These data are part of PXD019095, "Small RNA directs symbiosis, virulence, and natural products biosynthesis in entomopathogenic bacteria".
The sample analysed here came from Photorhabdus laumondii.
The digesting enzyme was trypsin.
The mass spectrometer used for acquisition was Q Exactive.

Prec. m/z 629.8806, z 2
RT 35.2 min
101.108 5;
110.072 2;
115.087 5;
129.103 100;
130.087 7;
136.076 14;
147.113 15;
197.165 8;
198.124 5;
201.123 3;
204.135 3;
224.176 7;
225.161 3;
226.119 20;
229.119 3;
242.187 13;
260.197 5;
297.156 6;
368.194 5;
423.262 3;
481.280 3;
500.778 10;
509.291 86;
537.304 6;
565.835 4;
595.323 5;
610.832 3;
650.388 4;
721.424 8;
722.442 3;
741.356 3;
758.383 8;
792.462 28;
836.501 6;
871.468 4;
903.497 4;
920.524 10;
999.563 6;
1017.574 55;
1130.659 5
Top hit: KLPQAALNYIK, probability 0.99
Theoretical neutral mass: 1257.7445 Da
Precursor mass error: +1.7 ppm
Bond coverage: 10 of 10
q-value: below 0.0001
Protein's organism: Photorhabdus laumondii
Observed mass: 1257.747 Da
Order not shown by the fragments: none
Peak labels: 147.11 [y1] | 260.20 [y2] | 423.26 [y3] | 537.30 [y4] | 650.39 [y5] | 721.42 [y6] | 792.46 [y7] | 920.52 [y8] | 1017.57 [y9] | 509.29 [y9++] | 1130.66 [y10] | 565.84 [y10++] | 242.19 [b2] | 836.50 [b8] | 999.56 [b9] | 129.10 [y1-H2O] | 130.09 [y1-NH3] | 903.50 [y8-NH3] | 500.78 [y9-NH3++] | 224.18 [b2-H2O] | 225.16 [b2-NH3] | 101.11 [a1] | 198.12 [internal PQ-CO] | 226.12 [internal PQ] | 297.16 [internal PQA] | 368.19 [internal PQAA] | 481.28 [internal PQAAL] | 595.32 [internal PQAALN] | 136.08 [immonium Y]